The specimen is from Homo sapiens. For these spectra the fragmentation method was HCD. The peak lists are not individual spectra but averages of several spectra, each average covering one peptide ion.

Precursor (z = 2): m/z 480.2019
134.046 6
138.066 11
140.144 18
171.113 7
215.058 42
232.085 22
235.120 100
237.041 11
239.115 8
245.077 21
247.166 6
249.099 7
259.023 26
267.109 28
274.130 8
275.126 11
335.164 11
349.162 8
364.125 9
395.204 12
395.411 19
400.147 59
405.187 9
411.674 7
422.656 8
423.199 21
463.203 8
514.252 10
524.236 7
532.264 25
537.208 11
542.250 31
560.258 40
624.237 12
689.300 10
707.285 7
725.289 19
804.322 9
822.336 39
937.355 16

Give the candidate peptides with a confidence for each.
- HPTSHHED, probability 99%

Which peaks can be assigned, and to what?
b2 at 235.12 | y3 at 400.15 | b5 at 560.26 | y7 at 822.34 | b5-H2O at 542.25 | internal-HE at 267.11 | a5 at 532.26 | y2-H2O at 245.08 | b4 at 423.20 | y6 at 725.29 | a4 at 395.20 | y5 at 624.24 | y4 at 537.21 | internal-HH at 275.13 | internal-PTSHHE at 689.30 | b4-H2O at 405.19 | y7-H2O at 804.32 | internal-TSHH at 463.20 | b6++ at 349.16 | internal-HE-CO at 239.12 | y7++ at 411.67 | internal-HE-H2O at 249.10 | y6-H2O at 707.29 | y1 at 134.05